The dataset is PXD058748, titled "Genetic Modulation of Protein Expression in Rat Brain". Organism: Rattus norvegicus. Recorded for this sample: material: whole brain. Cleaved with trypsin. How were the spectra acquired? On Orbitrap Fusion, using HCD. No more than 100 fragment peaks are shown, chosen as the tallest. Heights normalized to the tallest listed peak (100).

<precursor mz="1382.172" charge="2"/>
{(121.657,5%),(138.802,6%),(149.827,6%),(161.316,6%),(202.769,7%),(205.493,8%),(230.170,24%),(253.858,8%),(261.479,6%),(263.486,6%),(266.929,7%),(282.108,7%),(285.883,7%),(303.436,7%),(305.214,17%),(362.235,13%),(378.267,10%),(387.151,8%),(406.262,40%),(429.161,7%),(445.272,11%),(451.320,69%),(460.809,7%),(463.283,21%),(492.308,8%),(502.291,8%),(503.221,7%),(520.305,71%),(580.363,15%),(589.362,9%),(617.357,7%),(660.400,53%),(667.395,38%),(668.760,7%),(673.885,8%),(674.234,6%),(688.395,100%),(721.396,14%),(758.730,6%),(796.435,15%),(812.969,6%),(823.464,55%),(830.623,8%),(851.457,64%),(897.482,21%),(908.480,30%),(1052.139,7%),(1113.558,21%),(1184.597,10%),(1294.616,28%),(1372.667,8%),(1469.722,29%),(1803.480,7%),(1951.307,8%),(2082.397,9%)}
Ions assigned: 451.32 y1 +K(tmtpro) | 580.36 y2 +E | 667.40 y3 +S | 796.44 y4 +E | 897.48 y5 +T | 1113.56 y7 +SE | 1184.60 y8 +A | 1372.67 y10 +ST | 1469.72 y11 +P | 406.26 b1 +(tmtpro)-T | 463.28 b2 +G | 520.31 b3 +G | 617.36 b4 +P | 688.40 b5 +A | 851.46 b6 +Y | 908.48 b7 +G | 1294.62 b11 | 445.27 b2-H2O | 502.29 b3-H2O | 378.27 a1 | 492.31 a3 | 589.36 a4 | 660.40 a5 | 823.46 a6 | 387.15 PSSD internal | 305.21 whole tag
Proposed sequence: (tmtpro)-TGGPAYGPSSDPSTASETESEK(tmtpro), 0.99
PTMs: a TMTpro tag on the N-terminus and a TMTpro tag on K22; Theoretical neutral mass: 2762.3380 Da; Explained intensity: 77%; Cleavages seen: 16 of 21; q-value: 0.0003; Neutral mass: 2762.329 Da; Order taken from the database: P8-D11, S13-T14, S16-E17